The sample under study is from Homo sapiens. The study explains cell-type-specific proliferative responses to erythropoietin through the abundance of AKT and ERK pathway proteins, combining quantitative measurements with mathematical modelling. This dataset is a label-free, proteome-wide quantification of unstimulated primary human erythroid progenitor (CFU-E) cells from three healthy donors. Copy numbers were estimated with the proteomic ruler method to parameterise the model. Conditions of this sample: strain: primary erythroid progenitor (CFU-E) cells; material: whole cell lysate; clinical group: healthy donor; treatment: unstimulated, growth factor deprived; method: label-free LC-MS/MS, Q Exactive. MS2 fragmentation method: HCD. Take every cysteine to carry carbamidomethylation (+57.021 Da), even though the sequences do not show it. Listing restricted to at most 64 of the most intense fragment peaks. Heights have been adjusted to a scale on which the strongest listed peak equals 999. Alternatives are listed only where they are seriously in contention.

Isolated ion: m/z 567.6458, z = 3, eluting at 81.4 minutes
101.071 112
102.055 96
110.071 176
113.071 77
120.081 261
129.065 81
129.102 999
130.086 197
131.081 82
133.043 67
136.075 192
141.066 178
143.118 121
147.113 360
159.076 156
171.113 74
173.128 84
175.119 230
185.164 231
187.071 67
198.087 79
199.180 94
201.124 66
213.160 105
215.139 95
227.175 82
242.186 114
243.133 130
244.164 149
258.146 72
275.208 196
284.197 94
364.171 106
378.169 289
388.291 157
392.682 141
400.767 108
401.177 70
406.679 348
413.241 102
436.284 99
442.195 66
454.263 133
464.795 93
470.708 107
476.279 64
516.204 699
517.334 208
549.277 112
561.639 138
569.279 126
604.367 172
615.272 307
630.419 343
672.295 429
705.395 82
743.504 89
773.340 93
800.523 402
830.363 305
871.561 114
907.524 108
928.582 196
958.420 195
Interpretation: REDDVGTGAGLLEIKK 0.99
Theoretical neutral mass: 1699.9105 Da
Backbone bonds with an ion: 13 of 15
Organism: Homo sapiens
Precursor neutral mass: 1699.916 Da
Annotated peaks:
m/z 101.07: internal GA-CO
m/z 102.06: imm E
m/z 129.07: internal GA
m/z 129.10: y1-H2O+
m/z 130.09: y1-NH3+
m/z 131.08: internal GT-CO
m/z 141.07: internal GT-H2O
m/z 143.12: internal GL-CO
m/z 147.11: y1+
m/z 159.08: internal GT
m/z 171.11: internal GL
m/z 199.18: internal LL-CO
m/z 215.14: internal LE-CO
m/z 227.18: internal LL
m/z 242.19: internal IK
m/z 243.13: internal LE
m/z 258.15: internal VGT
m/z 275.21: y2+
m/z 284.20: internal GLL
m/z 378.17: b7-H2O++
m/z 388.29: y3+
m/z 400.77: y7++
m/z 401.18: b3+
m/z 406.68: b8-H2O++
m/z 413.24: internal GLLE
m/z 436.28: y8++
m/z 442.20: b9-H2O++
m/z 464.80: y9++
m/z 470.71: b10-H2O++
m/z 516.20: b4+
m/z 517.33: y4+
m/z 561.64: parent-H2O+++
m/z 615.27: b5+
m/z 630.42: y5+
m/z 672.30: b6+
m/z 743.50: y6+
m/z 773.34: b7+
m/z 800.52: y7+
m/z 830.36: b8+
m/z 871.56: y8+
m/z 928.58: y9+
m/z 958.42: b10+